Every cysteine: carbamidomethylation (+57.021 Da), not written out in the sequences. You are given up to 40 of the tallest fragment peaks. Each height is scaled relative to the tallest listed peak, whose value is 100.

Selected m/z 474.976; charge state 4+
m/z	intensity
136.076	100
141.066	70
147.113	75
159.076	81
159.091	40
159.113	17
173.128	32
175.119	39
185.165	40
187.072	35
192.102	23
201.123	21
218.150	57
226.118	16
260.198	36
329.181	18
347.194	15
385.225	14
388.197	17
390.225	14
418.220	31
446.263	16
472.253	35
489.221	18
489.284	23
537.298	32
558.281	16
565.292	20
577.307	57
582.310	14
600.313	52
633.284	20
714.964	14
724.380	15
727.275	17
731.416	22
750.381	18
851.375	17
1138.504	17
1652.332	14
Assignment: GEGADAGRGEHEWVVEAK
P(correct): 0.90
Lower-ranked matches: -
Monoisotopic mass: 1895.8762 Da
Explained intensity: 32%
Protein match: Achaete scute target 1 (RRG08_054317, A0AAE1B473)
Residues the ladder does not order: G1-E2, G3-E12, W13-V14
Marked peaks: 147.11 = y1; 218.15 = y2; 347.19 = y3; 446.26 = y4; 731.42 = y6; 187.07 = b2; 201.12 = y2-NH3; 329.18 = y3-H2O; 159.08 = a2; 385.23 = int WVV; 159.09 = W immonium

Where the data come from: Species: Elysia crispata. Conditions of this sample: material: mucus; time: adult. Proteolysis was carried out with trypsin. Acquired on Q Exactive with HCD.